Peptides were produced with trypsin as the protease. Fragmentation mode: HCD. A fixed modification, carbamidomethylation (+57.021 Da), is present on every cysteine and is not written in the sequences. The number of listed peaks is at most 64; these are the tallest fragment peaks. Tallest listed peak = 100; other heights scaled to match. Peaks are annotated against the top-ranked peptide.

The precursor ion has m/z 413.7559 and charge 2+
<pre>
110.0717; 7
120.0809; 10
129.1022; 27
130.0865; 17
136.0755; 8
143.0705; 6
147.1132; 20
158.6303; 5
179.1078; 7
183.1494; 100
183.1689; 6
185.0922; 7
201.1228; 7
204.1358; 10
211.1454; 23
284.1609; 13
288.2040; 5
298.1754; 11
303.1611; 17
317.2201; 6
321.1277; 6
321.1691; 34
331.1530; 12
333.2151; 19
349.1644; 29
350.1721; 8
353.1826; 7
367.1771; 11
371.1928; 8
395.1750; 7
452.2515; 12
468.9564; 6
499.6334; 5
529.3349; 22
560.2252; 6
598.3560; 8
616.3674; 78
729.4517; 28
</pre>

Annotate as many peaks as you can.
y1 at 147.1132, y3 at 333.2151, y5 at 529.3349, y6 at 616.3674, y7 at 729.4517, b2 at 211.1454, b3 at 298.1754, y1-H2O at 129.1022, y1-NH3 at 130.0865, y6-H2O at 598.3560, a2 at 183.1494, internal SP at 185.0922, internal IS at 201.1228, internal SPV at 284.1609, internal SPVS at 371.1928

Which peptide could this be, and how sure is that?
#1 PISPVSVK 99%

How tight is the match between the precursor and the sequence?
Calculated m/z: 413.7553; error: +1.5 ppm.

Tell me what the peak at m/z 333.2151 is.
At m/z 333.2151 the ion is y3, which denotes the last 3 residues (SVK), charge 1+.

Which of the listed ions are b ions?
b2 and b3.